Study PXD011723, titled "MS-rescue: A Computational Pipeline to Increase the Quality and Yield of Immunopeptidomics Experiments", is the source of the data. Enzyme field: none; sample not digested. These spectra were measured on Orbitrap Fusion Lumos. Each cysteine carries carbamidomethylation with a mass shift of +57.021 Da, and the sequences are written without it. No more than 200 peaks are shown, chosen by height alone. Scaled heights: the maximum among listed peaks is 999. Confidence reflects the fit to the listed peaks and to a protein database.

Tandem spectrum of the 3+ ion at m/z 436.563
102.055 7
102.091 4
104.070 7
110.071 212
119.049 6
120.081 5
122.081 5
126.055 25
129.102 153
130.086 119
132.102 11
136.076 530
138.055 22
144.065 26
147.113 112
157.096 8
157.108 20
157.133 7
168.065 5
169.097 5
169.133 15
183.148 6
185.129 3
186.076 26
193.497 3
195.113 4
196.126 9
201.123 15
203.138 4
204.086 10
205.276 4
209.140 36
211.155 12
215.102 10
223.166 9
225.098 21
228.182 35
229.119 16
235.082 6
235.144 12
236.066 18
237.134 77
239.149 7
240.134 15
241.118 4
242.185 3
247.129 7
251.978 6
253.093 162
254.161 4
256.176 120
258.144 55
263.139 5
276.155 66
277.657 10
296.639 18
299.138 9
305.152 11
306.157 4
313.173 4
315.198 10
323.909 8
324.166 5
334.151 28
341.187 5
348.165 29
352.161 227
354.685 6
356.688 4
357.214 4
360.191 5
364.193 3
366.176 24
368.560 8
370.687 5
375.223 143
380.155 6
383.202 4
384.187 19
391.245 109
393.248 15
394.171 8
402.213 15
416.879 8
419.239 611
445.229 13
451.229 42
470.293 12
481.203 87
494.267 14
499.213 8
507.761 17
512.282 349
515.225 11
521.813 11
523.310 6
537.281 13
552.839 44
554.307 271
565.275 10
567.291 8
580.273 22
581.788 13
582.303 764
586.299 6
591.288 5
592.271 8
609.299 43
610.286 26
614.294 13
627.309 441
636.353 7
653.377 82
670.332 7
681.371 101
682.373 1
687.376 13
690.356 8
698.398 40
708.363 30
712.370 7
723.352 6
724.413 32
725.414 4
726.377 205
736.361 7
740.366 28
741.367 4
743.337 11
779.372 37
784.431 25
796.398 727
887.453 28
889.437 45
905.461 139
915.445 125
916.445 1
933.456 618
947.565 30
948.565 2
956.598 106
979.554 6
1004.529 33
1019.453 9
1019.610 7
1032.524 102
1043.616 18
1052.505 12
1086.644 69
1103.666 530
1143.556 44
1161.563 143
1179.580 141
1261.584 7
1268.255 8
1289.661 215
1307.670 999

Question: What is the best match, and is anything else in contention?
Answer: RVYYVDHVEK 99%

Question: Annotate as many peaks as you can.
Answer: Imm-E at 102.055, Imm-H at 110.071, b2-NH3++ at 120.081, y1-H2O at 129.102, y1-NH3 at 130.086, Imm-Y at 136.076, y1 at 147.113, VE-CO internal at 201.123, HV-CO internal at 209.140, VD internal at 215.102, DH-CO internal at 225.098, a2 at 228.182, VE internal at 229.119, VY-CO internal at 235.144, HV internal at 237.134, b2-NH3 at 239.149, DH internal at 253.093, b2 at 256.176, y2-H2O at 258.144, VY internal at 263.139, y2 at 276.155, y5-H2O++ at 305.152, b5++ at 341.187, HVE-H2O internal at 348.165, VDH internal at 352.161, y6-H2O++ at 354.685, y3-H2O at 357.214, HVE internal at 366.176, y3 at 375.223, a3 at 391.245, b3-NH3 at 402.213, b3 at 419.239, y7++ at 445.229, VDHV internal at 451.229, DHVE internal at 481.203, y4-H2O at 494.267, b8-H2O++ at 507.761, y4 at 512.282, YVDH internal at 515.225, a4 at 554.307, b4-NH3 at 565.275, b4 at 582.303, y5-H2O at 609.299, y5-NH3 at 610.286, y5 at 627.309, a5 at 653.377, b5 at 681.371, b5 13C at 682.373, y6-H2O at 708.363, y6 at 726.377, b6-NH3 at 779.372, b6 at 796.398, y7 at 889.437, a7 at 905.461, b7-H2O at 915.445, b7-H2O 13C at 916.445, b7 at 933.456, a8 at 1004.529, b8 at 1032.524, y8 at 1052.505, b9-H2O at 1143.556, b9 at 1161.563, precursor at 1307.670

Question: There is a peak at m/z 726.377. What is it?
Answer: The ion at m/z 726.377 is y6, corresponding to the last 6 residues (VDHVEK), charge 1+.